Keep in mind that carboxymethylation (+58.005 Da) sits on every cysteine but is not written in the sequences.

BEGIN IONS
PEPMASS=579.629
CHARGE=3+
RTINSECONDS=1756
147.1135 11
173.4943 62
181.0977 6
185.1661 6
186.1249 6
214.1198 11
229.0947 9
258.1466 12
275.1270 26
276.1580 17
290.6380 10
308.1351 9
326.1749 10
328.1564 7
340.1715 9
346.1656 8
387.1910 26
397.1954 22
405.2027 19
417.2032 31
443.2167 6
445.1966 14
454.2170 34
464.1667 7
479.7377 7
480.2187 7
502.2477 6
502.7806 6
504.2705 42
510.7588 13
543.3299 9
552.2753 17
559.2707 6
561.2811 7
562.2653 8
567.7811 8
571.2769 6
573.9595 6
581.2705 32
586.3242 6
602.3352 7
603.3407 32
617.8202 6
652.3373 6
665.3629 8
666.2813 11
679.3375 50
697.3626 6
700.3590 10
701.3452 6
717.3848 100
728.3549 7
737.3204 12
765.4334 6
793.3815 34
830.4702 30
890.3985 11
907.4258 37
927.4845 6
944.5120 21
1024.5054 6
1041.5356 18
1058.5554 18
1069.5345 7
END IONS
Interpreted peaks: {"y1": 147.1135, "y2": 276.1580, "y3": 405.2027, "y4": 504.2705, "y5": 603.3407, "y6": 717.3848, "y7": 830.4702, "y8": 944.5120, "y9": 1058.5554, "b2": 275.1270, "b3": 346.1656, "b4": 417.2032, "b5++": 290.6380, "b6": 679.3375, "b6++": 340.1715, "b7": 793.3815, "b7++": 397.1954, "b8": 907.4258, "b8++": 454.2170, "b9++": 510.7588, "b10++": 567.7811, "y2-H2O": 258.1466, "y3-H2O": 387.1910, "y6-NH3": 700.3590, "y8-NH3": 927.4845, "y9-NH3": 1041.5356, "y11-NH3++": 652.3373, "b3-H2O": 328.1564, "b8-NH3": 890.3985, "b9-NH3++": 502.2477, "b10-NH3++": 559.2707, "p-NH3+++": 573.9595, "internal VN-CO": 186.1249, "internal VN": 214.1198, "internal NN": 229.0947}
Match: HHAAYVNNLNVVEEK
Est. probability: 99%
Molecular formula: C76H117N23O24; Explained intensity: 70%; Bonds covered: 13 of 14; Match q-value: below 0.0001

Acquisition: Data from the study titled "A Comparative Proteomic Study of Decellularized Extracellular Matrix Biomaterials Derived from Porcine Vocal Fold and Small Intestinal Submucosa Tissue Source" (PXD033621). Organism of origin: Sus scrofa. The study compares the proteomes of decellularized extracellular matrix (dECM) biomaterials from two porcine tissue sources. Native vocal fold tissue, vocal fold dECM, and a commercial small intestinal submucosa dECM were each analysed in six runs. Sample conditions: material: vocal fold; treatment: native (not decellularized). The proteins underwent trypsin digestion. Instrument for these spectra: Orbitrap Fusion.